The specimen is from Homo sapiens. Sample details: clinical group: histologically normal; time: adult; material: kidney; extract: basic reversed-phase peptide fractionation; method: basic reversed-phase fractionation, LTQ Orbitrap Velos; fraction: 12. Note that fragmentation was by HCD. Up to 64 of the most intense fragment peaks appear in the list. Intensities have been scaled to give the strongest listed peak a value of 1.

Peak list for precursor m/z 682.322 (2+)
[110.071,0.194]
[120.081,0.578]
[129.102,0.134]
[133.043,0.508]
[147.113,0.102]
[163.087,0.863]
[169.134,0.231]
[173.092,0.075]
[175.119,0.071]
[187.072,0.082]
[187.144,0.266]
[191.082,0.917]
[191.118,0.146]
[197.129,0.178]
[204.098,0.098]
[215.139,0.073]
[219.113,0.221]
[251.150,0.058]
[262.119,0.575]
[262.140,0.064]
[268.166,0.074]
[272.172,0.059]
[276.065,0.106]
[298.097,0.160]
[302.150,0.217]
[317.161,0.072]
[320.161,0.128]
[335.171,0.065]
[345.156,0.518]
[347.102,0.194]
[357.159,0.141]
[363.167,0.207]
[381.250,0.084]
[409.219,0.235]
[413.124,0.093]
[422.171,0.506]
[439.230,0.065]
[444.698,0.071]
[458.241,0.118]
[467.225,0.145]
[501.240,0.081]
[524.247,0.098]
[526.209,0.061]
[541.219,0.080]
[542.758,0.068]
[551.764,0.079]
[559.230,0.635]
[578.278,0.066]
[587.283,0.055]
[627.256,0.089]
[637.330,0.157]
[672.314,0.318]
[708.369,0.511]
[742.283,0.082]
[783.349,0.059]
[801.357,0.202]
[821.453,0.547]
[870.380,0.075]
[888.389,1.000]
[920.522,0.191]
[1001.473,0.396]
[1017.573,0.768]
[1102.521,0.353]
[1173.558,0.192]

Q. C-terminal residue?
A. Lysine (K)

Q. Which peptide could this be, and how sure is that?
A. [Carbamyl]-FATLSELHC[Carbamidomethyl]DK
P(correct): 0.99

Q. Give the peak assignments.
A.
888.389 y7
191.082 b1
163.087 a1
559.230 y4
120.081 immonium F
262.119 b2
345.156 b3-H2O
133.043 immonium C(cam)
422.171 y3
1001.473 y8
1102.521 y9
672.314 y5
187.144 int TL-CO
363.167 b3
801.357 y6
110.071 immonium H
1173.558 y10
197.129 int TL-H2O
298.097 int HC[Carbamidomethyl]
467.225 int SELH
129.102 y1-H2O
458.241 b4-H2O
276.065 int C[Carbamidomethyl]D
147.113 y1
413.124 int HC[Carbamidomethyl]D
501.240 y8++
541.219 y4-H2O
551.764 y9++
173.092 int AT
870.380 y7-H2O
215.139 int TL
444.698 y7++
578.278 y10-H2O++
335.171 a3
262.140 y2
526.209 int LHC[Carbamidomethyl]D
783.349 y6-H2O
251.150 int LH
587.283 y10++
Further peaks fit a co-eluting peptide: ADC[Carbamidomethyl]PVIAIDSFR (2+), giving y1 175.119, b2 187.072, b3 347.102, y3 409.219, y4 524.247, y5 637.330, y6 708.369, y7 821.453, y8 920.522, y9 1017.573